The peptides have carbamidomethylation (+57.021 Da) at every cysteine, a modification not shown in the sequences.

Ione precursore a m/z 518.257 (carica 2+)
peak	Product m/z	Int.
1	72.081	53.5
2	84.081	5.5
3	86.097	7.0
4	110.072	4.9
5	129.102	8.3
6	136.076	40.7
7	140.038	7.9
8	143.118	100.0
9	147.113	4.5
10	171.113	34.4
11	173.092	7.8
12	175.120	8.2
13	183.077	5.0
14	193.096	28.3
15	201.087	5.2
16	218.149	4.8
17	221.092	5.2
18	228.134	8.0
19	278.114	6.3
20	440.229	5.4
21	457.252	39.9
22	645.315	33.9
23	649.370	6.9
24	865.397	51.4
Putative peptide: AVGYGMPGQR (0.99)
Mods: none; Molecular formula: C44H70N14O13S; Calculated monoisotopic mass: 1034.4967 Da; Explained intensity: 86%; Bond coverage: 5 of 9; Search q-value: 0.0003; Residues whose order the peaks leave open: A1-V2, G5-M6, P7-Q9
Marked peaks: {"a2": 143.118, "V immonium": 72.081, "y8": 865.397, "Y immonium": 136.076, "y4": 457.252, "b2": 171.113, "y6": 645.315, "int GY-CO": 193.096, "y1": 175.120, "b3": 228.134, "int GYG": 278.114, "y4-NH3": 440.229, "int GY": 221.092}

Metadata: Biological source: Microbacterium sp. Recorded for this sample: strain: HG3. Digestion was done with trypsin. Run on Q Exactive HF.